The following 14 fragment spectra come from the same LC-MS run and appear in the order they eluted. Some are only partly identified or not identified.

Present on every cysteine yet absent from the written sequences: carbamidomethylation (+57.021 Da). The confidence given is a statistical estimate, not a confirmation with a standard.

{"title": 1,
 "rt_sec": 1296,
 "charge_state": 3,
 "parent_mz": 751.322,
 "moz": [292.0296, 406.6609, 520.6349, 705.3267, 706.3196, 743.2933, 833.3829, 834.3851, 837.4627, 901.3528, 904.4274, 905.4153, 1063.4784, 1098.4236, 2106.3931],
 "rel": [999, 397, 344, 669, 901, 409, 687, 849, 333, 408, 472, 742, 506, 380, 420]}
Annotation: 406.6609 = b9-H2O^2+; 706.3196 = y6; 743.2933 = b8; 834.3851 = y7; 901.3528 = b10; 905.4153 = y8; 1063.4784 = y10
Likeliest peptide: STHGGSDTSANSSGTAQSNN[+0.9840]NTR
Certainty: 0.30
Also possible: STHGGSDTSANSSGTAQSNNN[+0.9840]TR, 0.25; STHGGSDTSANSSGTAQSN[+0.9840]NNTR, 0.20; anything else, 0.25
Precursor neutral mass: 2250.944 Da

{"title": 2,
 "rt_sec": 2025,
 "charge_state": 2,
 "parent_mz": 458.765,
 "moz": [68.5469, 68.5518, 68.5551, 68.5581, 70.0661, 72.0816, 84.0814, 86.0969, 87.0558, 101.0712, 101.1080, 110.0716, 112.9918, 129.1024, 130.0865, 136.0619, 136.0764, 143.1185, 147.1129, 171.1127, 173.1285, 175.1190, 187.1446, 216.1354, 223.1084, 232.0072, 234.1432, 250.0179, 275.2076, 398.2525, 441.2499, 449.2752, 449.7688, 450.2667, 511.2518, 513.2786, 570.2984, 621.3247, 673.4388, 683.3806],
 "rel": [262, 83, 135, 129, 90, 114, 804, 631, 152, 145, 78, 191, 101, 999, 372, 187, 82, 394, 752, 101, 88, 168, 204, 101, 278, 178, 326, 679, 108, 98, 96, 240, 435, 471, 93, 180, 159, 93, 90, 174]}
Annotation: 84.0814 = K-NH3 immonium; 86.0969 = L/I immonium; 101.0712 = Q immonium; 101.1080 = K immonium; 129.1024 = y1-H2O; 130.0865 = y1-NH3; 147.1129 = y1; 216.1354 = y2-H2O; 234.1432 = y2; 398.2525 = b3; 513.2786 = b4; 570.2984 = b5; 683.3806 = b6
Likeliest peptide: RQIN[+0.9840]GLSK
Certainty: 0.98
Precursor neutral mass: 915.515 Da

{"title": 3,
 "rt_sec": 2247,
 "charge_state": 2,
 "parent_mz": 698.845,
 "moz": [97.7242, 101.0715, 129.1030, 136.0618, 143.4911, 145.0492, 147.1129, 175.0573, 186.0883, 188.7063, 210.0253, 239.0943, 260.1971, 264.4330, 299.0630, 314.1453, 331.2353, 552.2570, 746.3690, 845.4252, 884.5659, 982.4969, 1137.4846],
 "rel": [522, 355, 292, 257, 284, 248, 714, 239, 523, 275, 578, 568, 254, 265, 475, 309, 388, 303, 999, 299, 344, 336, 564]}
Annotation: 101.0715 = Q immonium; 129.1030 = y1-H2O; 147.1129 = y1; 186.0883 = b2; 260.1971 = y2; 314.1453 = b3; 331.2353 = y3; 552.2570 = b5; 746.3690 = y7; 845.4252 = y8; 982.4969 = y9; 1137.4846 = b11
Likeliest peptide: GQQTHVN[+0.9840]GDQALK
Certainty: 0.90
Precursor neutral mass: 1395.675 Da

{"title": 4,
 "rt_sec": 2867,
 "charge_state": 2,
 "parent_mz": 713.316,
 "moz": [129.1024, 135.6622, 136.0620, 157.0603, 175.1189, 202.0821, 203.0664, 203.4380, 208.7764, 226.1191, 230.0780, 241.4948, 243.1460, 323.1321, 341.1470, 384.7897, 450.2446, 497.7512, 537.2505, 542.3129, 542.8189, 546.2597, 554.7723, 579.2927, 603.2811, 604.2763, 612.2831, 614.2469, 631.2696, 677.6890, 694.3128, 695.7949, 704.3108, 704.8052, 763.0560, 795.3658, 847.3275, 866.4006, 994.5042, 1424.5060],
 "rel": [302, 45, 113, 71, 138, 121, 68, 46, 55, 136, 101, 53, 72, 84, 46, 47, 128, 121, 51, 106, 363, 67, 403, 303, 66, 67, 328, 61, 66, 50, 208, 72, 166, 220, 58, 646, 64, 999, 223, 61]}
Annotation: 175.1189 = y1; 202.0821 = int. N[+0.9840]N-CO; 203.0664 = b2; 230.0780 = int. N[+0.9840]N; 243.1460 = int. NK; 450.2446 = y3; 497.7512 = y8^2+; 546.2597 = y9-NH3^2+; 554.7723 = y9^2+; 579.2927 = y4; 603.2811 = y10-H2O^2+; 612.2831 = y10^2+; 614.2469 = b6-NH3; 631.2696 = b6; 694.3128 = y5; 704.3108 = precursor-H2O^2+; 704.8052 = precursor-NH3^2+; 795.3658 = y6; 847.3275 = b8; 866.4006 = y7; 994.5042 = y8
Likeliest peptide: SDN[+0.9840]NKATDEFQR
Certainty: 0.85
Also possible: SDNN[+0.9840]KATDEFQR, 0.15
Protein: Small ribosomal subunit protein bS6 (rpsF, P66595); Precursor neutral mass: 1424.617 Da

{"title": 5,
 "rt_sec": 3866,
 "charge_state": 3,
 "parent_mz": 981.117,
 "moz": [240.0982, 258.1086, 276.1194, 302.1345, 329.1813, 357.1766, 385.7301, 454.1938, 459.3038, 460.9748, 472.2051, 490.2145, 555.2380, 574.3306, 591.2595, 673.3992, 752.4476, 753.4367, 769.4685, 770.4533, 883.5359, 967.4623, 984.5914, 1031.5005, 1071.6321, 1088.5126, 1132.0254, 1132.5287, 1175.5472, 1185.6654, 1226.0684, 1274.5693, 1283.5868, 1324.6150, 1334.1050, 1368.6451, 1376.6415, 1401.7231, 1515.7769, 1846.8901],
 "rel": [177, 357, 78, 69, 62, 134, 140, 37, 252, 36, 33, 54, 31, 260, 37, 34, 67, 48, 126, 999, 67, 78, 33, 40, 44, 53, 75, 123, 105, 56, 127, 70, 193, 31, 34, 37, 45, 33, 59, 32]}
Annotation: 258.1086 = b3-H2O; 276.1194 = b3; 302.1345 = int. SVD; 357.1766 = b4-H2O; 385.7301 = y7^2+; 459.3038 = y4; 472.2051 = b5-H2O; 490.2145 = b5; 574.3306 = y5; 591.2595 = b6; 673.3992 = y6; 753.4367 = y7-NH3; 770.4533 = y7; 883.5359 = y8; 967.4623 = y18^2+; 984.5914 = y9; 1031.5005 = y19^2+; 1071.6321 = y10; 1088.5126 = y20^2+; 1132.0254 = y21^2+; 1132.5287 = y21^2+ 13C; 1175.5472 = y22^2+; 1185.6654 = y11; 1226.0684 = y23^2+; 1274.5693 = y24-H2O^2+; 1283.5868 = y24^2+; 1324.6150 = y25-NH3^2+; 1376.6415 = y26^2+; 1401.7231 = y13; 1515.7769 = y14; 1846.8901 = y17
Likeliest peptide: STSVDTSSNQSSEDNSENSTIPVN[+0.9840]GVRK isolated at M+1
Certainty: 0.90
Precursor neutral mass: 2940.329 Da (M+1 peak)

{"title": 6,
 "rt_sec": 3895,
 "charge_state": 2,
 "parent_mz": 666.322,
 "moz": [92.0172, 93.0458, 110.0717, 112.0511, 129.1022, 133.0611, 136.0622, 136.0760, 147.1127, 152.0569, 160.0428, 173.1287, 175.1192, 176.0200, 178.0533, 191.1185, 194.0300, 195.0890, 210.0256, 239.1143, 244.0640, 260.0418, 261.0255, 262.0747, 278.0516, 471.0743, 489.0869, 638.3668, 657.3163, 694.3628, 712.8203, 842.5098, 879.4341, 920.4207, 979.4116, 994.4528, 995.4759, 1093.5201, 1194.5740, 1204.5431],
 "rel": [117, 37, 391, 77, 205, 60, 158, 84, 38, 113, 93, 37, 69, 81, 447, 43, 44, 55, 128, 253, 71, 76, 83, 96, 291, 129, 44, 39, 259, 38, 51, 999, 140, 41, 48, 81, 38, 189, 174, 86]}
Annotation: 110.0717 = H immonium; 136.0760 = Y immonium; 175.1192 = y1; 239.1143 = b2; 657.3163 = precursor-H2O^2+; 694.3628 = y5; 879.4341 = y7; 994.4528 = b9; 1093.5201 = y9; 1194.5740 = y10
Likeliest peptide: HTVN[+0.9840]GQENLYR
Certainty: 0.99
Precursor neutral mass: 1330.629 Da

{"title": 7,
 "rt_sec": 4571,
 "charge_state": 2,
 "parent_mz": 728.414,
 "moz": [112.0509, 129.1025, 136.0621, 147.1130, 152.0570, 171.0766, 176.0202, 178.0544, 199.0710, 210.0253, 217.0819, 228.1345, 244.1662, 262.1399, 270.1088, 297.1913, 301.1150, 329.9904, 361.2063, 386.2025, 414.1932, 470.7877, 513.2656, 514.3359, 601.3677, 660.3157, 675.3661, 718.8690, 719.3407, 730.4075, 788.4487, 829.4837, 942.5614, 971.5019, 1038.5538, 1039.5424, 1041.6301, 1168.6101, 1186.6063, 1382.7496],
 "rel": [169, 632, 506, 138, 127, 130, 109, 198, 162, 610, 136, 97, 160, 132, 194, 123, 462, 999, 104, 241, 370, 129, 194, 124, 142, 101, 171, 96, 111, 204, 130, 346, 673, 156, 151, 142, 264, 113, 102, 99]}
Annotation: 129.1025 = y1-H2O; 147.1130 = y1; 297.1913 = int. PAK; 301.1150 = b3; 386.2025 = a4; 414.1932 = b4; 513.2656 = b5; 514.3359 = y5; 601.3677 = y6; 730.4075 = y7; 829.4837 = y8; 942.5614 = y9; 1038.5538 = b10; 1041.6301 = y10
Likeliest peptide: ADNLVIVESPAKAK isolated at M+1
Certainty: 0.99
Precursor neutral mass: 1454.813 Da (M+1 peak)

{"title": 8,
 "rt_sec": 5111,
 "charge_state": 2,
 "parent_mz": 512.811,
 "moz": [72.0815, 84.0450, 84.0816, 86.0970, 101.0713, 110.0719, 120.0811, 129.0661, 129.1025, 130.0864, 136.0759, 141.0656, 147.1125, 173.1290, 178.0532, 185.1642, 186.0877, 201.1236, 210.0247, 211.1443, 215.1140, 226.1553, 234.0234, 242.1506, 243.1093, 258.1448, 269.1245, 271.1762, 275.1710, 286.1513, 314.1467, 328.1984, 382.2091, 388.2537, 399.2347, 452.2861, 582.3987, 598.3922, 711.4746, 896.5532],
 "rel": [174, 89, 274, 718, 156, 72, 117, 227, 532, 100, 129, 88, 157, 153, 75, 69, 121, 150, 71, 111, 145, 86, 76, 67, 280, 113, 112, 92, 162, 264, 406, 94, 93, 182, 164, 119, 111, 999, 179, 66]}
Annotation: 84.0450 = Q-NH3 immonium; 84.0816 = K-NH3 immonium; 86.0970 = L/I immonium; 101.0713 = a2; 129.0661 = b2; 129.1025 = y1-H2O; 130.0864 = y1-NH3; 147.1125 = y1; 186.0877 = b3; 211.1443 = int. IP; 215.1140 = a4; 242.1506 = int. LQ; 243.1093 = b4; 258.1448 = y2-NH3; 275.1710 = y2; 286.1513 = a5; 314.1467 = b5; 388.2537 = y3; 452.2861 = int. PLLQ; 598.3922 = y5; 711.4746 = y6; 896.5532 = y9
Likeliest peptide: AGGGAIPLLQK
Certainty: 0.99
Protein: Probable malate:quinone oxidoreductase 2 (mqo2, P65424); Precursor neutral mass: 1023.607 Da

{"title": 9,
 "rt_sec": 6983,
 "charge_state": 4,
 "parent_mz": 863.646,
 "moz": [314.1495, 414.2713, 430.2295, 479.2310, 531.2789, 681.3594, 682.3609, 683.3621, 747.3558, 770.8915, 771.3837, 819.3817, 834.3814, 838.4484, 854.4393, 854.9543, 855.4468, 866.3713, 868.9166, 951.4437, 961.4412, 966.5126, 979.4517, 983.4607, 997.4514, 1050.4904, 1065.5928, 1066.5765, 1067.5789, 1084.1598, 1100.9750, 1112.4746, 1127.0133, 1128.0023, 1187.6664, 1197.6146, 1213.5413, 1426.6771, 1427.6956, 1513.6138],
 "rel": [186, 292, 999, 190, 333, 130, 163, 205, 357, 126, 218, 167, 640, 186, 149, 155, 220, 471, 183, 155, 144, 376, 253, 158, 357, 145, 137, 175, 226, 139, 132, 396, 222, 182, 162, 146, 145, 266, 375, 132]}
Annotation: 430.2295 = y4; 479.2310 = int. PSFF; 531.2789 = y5; 747.3558 = y7; 819.3817 = b17^2+; 834.3814 = y8; 951.4437 = b10; 979.4517 = y9-H2O; 997.4514 = y9; 1084.1598 = y32^3+; 1100.9750 = y21^2+; 1112.4746 = y10; 1128.0023 = y22-NH3^2+; 1213.5413 = y11; 1513.6138 = y14
Likeliest peptide: TVPSFFGGSADLAGSN[+0.9840]KSNVNDATDYSSETPEGK isolated at M+1
Certainty: 0.30
Also possible: TVPSFFGGSADLAGSNKSN[+0.9840]VNDATDYSSETPEGK isolated at M+1, 0.25; TVPSFFGGSADLAGSNKSNVNDATDYSSETPEGK isolated at M+2, 0.25; TVPSFFGGSADLAGSNKSNVN[+0.9840]DATDYSSETPEGK isolated at M+1, 0.15
Protein: Transketolase (tkt, P66962); Precursor neutral mass: 3450.555 Da (M+1 peak)

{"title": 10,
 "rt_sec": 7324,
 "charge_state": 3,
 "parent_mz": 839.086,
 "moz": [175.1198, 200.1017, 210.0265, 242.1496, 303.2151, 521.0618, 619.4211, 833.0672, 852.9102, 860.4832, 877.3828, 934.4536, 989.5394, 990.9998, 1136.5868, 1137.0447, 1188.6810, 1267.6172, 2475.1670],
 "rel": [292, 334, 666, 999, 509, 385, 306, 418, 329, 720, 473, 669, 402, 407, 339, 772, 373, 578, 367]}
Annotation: 175.1198 = y1; 242.1496 = b2; 303.2151 = y2; 833.0672 = precursor-NH3^3+; 860.4832 = y7; 934.4536 = y15^2+; 989.5394 = y8; 990.9998 = y16^2+; 1137.0447 = y18^2+; 1267.6172 = y10
Likeliest peptide: LQEYIKSQQEDYESDILEKR isolated at M+1
Certainty: 0.90
Precursor neutral mass: 2514.236 Da (M+1 peak)

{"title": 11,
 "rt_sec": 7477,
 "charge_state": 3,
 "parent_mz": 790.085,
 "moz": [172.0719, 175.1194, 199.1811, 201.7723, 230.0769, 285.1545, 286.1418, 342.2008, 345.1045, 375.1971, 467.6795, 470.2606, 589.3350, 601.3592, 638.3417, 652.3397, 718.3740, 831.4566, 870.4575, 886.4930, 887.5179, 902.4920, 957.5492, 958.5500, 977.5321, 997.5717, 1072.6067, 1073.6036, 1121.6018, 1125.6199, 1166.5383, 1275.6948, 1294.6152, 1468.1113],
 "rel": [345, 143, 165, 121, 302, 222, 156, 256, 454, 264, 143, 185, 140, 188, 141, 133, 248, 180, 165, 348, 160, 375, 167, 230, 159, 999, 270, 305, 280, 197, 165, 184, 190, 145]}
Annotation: 172.0719 = b2; 175.1194 = y1; 285.1545 = b3; 375.1971 = y3; 470.2606 = int. NIEI; 589.3350 = y5; 718.3740 = y6; 831.4566 = y7; 902.4920 = y8; 997.5717 = y9-H2O; 1072.6067 = y10; 1073.6036 = y10 13C; 1166.5383 = b11; 1294.6152 = b12
Likeliest peptide: GNIEITHSDAQKGIALETIAER isolated at M+2
Certainty: 0.90
Precursor neutral mass: 2367.233 Da (M+2 peak)

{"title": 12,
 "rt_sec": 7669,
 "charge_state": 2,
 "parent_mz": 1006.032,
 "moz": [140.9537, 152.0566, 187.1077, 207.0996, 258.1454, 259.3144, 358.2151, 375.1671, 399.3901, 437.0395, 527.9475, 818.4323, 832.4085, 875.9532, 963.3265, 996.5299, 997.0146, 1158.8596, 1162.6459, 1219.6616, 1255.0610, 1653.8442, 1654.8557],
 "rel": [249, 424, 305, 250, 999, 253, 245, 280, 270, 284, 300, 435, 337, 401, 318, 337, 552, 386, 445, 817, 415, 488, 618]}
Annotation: 187.1077 = b2; 258.1454 = b3; 818.4323 = y16-H2O^2+; 996.5299 = precursor-H2O^2+; 997.0146 = precursor-NH3^2+; 1162.6459 = y11; 1219.6616 = y12; 1653.8442 = y16; 1654.8557 = y16 13C
Likeliest peptide: SVAVTTTMGPGVKIDTASFK isolated at M+1
Certainty: 0.90
Protein: Large ribosomal subunit protein uL1 (rplA, P66091); Precursor neutral mass: 2010.049 Da (M+1 peak)

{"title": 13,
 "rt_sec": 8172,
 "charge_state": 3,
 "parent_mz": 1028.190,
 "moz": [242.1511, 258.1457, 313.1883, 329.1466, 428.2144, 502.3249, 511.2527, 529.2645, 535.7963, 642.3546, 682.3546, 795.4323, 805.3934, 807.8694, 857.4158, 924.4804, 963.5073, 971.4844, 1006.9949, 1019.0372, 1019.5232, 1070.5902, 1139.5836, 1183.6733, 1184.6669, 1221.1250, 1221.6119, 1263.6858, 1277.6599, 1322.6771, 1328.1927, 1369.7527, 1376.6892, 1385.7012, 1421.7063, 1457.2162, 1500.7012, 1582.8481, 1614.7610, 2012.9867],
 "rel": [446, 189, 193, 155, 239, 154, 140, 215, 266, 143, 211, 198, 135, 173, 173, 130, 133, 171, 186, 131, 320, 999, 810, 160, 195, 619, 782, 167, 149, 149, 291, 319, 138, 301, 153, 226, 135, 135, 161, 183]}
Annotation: 242.1511 = b3; 258.1457 = y2-H2O; 313.1883 = b4; 329.1466 = int. AAAD; 428.2144 = b5; 502.3249 = y4; 511.2527 = b6-H2O; 529.2645 = b6; 535.7963 = y9^2+; 642.3546 = b7; 682.3546 = int. PNKNDI; 971.4844 = y25^3+; 1070.5902 = y9; 1139.5836 = y19^2+; 1183.6733 = y10; 1184.6669 = y10 13C; 1221.1250 = y20^2+; 1277.6599 = y21^2+; 1328.1927 = y22^2+; 1369.7527 = y11; 1376.6892 = y23-H2O^2+; 1385.7012 = y23^2+; 1500.7012 = b14; 1582.8481 = y13; 1614.7610 = b15; 2012.9867 = b18
Likeliest peptide: VAAADTIYPFTQAENVWLPNKNDIIEK, carrying a sodium ion in place of a proton (+21.982 Da) at an undetermined site
Certainty: 0.40
Also possible: anything else, 0.60
Precursor neutral mass: 3081.548 Da

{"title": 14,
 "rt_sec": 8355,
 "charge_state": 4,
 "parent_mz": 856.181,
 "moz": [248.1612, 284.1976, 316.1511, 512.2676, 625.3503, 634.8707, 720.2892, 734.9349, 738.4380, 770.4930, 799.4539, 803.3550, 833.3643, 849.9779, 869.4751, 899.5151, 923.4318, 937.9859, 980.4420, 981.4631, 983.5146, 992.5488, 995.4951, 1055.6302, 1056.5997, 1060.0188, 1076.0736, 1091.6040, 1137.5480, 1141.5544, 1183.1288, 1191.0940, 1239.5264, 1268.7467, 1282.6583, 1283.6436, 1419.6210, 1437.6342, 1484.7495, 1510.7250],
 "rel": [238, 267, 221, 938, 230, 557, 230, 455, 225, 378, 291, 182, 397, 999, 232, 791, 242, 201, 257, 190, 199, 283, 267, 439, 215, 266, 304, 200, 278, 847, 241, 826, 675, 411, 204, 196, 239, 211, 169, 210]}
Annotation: 248.1612 = y2; 634.8707 = y13^2+; 720.2892 = b6; 734.9349 = y15^2+; 770.4930 = y7; 799.4539 = y16^2+; 833.3643 = b7; 849.9779 = y17^2+; 899.5151 = y18^2+; 980.4420 = b8; 992.5488 = y19^2+; 1055.6302 = y10; 1091.6040 = y21^2+; 1239.5264 = b11; 1268.7467 = y13; 1419.6210 = b13-H2O; 1437.6342 = b13
Likeliest peptide: TPDYNELFSGDPTWVTESIGGVGIDGRPLVTK isolated at M+1
Certainty: 0.90
Protein: Formate acetyltransferase (pflB, Q99WZ7); Precursor neutral mass: 3420.695 Da (M+1 peak)

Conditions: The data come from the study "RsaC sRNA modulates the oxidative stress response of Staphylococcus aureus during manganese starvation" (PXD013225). The sample originates from Staphylococcus aureus. Recorded for this sample: material: cytoplasmic proteins; method: label-free nanoLC-MS/MS. The digestion used trypsin.